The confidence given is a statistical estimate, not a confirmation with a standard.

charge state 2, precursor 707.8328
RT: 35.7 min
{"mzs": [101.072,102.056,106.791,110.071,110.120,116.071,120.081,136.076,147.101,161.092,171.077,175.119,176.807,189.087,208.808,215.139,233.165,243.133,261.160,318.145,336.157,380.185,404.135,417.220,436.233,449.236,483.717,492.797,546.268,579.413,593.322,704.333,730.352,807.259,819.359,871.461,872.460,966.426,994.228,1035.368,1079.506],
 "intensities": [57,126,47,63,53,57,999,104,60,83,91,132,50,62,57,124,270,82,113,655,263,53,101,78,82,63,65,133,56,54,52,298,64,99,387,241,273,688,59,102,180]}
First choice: STFIFDSAEQGGR (prob. 0.99)
Formula: C61H91N17O22; Mass error: -1.0 ppm; Share of listed intensity explained: 70%; Peptide ends: one end was not made by the enzyme
Peak labels: 101.072 Imm-Q; 102.056 Imm-E; 120.081 Imm-F; 161.092 a2+; 171.077 b2-H2O+; 175.119 y1+; 189.087 b2+; 233.165 int. FI-CO; 261.160 int. FI; 318.145 b3-H2O+; 336.157 b3+; 417.220 y4+; 449.236 b4+; 483.717 y9++; 546.268 y5+; 704.333 y7+; 819.359 y8+; 966.426 y9+; 1079.506 y10+

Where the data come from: Proteins were digested with trypsin. Instrument: Q Exactive HF, HCD.